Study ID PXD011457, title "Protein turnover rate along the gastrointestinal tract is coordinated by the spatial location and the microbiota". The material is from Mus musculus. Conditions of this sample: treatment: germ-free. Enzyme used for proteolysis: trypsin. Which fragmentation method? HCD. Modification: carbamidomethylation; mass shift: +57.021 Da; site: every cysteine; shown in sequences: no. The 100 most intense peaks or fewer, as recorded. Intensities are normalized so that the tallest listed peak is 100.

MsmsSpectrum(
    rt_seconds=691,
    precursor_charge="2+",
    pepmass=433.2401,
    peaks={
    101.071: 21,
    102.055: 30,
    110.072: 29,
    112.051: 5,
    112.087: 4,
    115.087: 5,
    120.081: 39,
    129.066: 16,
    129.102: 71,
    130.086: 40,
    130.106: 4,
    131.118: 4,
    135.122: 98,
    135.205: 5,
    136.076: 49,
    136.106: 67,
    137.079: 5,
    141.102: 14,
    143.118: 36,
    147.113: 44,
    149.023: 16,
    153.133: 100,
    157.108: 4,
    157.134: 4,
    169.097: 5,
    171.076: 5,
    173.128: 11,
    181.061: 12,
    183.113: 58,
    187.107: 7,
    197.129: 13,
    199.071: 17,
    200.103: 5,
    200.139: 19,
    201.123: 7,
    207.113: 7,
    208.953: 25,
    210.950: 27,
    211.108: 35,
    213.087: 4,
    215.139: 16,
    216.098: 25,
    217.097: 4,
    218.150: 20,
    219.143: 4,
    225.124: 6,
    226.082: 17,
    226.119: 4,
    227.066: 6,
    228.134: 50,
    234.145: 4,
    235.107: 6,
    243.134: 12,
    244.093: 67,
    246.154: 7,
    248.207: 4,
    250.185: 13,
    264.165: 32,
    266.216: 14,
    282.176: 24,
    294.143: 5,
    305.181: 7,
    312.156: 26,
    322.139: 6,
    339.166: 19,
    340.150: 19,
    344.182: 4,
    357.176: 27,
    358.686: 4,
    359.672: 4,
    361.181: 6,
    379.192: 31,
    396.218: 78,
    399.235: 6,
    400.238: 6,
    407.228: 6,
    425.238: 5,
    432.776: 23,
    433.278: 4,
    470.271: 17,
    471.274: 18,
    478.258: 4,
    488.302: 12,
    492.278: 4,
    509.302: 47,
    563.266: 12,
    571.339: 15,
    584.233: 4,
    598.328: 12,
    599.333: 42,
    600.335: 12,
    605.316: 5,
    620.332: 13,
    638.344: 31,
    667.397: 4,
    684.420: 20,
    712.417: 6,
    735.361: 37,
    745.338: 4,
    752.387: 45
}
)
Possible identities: {"LNEINEK(+6.02)": "99%"}
Elemental formula: C30[13C]6H62N10O14
Calculated mass: 864.4648 Da
Error: +0.9 ppm
Explained intensity: 41%
Species: Mus musculus
Residues whose order the peaks leave open: none
Fragment ions: 153.133: y1 | 282.176: y2 | 396.218: y3 | 509.302: y4 | 638.344: y5 | 752.387: y6 | 228.134: b2 | 357.176: b3 | 135.122: y1-H2O | 136.106: y1-NH3 | 264.165: y2-H2O | 379.192: y3-NH3 | 492.278: y4-NH3 | 620.332: y5-H2O | 735.361: y6-NH3 | 211.108: b2-NH3 | 339.166: b3-H2O | 340.150: b3-NH3 | 200.139: a2 | 102.055: E immonium